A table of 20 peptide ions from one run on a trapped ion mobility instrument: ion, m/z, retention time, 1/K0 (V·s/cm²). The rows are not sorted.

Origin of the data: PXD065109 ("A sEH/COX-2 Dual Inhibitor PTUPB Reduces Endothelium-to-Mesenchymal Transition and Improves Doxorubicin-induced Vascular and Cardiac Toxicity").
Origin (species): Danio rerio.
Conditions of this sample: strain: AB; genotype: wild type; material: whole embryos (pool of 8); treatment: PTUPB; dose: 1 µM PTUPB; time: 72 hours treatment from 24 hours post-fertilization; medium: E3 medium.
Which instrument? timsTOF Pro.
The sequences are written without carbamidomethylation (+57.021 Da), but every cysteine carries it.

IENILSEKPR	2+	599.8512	29.9	0.902
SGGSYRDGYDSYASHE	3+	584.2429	23.8	0.761
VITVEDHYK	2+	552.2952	24.7	0.861
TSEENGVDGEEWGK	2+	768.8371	26.5	0.962
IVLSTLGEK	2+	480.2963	34.1	0.798
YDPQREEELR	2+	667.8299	22.8	0.923
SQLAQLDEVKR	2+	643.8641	28.3	0.928
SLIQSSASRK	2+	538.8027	20.3	0.839
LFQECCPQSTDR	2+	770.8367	26.5	0.975
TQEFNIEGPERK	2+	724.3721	28.4	0.942
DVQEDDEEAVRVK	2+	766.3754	24.2	1.012
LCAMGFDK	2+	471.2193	31.0	0.773
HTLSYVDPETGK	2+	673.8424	26.6	0.930
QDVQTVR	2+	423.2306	17.8	0.750
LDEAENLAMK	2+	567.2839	29.3	0.863
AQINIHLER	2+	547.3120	30.3	0.869
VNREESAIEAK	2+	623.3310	19.8	0.926
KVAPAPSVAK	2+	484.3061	19.9	0.792
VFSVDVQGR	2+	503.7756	31.9	0.807
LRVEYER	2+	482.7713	62.7	0.807